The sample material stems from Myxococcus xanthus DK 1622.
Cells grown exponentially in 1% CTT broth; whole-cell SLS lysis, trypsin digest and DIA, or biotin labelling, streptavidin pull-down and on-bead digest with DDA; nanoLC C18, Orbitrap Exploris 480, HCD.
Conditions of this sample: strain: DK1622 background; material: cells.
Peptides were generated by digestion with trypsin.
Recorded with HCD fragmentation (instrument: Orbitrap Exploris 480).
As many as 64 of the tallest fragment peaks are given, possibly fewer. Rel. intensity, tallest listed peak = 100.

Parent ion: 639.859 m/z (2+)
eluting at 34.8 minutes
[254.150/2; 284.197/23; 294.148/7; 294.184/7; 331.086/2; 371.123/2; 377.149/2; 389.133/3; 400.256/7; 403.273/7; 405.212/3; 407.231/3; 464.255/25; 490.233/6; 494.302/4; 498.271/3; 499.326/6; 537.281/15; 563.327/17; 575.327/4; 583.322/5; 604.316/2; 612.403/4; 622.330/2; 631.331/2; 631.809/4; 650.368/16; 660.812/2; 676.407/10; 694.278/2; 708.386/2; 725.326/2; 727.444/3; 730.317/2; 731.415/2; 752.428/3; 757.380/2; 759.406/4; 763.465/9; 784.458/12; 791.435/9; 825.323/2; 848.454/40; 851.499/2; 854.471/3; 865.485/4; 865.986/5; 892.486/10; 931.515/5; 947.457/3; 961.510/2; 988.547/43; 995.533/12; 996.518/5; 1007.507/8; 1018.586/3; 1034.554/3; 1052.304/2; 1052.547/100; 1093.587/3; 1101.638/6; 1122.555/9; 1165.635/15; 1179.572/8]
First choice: ILGFGDIVGLM(ox)K - 0.99
PTMs: oxidation on M11; Molecular formula: C59H99N13O16S; Monoisotopic mass: 1277.7053 Da; Explained intensity: 65%; Taxon: Myxococcus xanthus; Order not fixed by the main ion series: M11-K12
Peak identities:
m/z 1052.547: y10
m/z 988.547: y10-CH4SO
m/z 848.454: y8
m/z 464.255: y4
m/z 284.197: b3
m/z 563.327: y5
m/z 1165.635: y11
m/z 784.458: y8-CH4SO
m/z 995.533: y9
m/z 676.407: y6
m/z 791.435: y7
m/z 294.148: y2
m/z 400.256: y4-CH4SO
m/z 499.326: y5-CH4SO
m/z 1101.638: y11-CH4SO
m/z 583.322: y11 2+
m/z 407.231: y3
m/z 498.271: y9 2+
m/z 1034.554: y10-H2O
m/z 854.471: b9-H2O
m/z 377.149: internal GFGD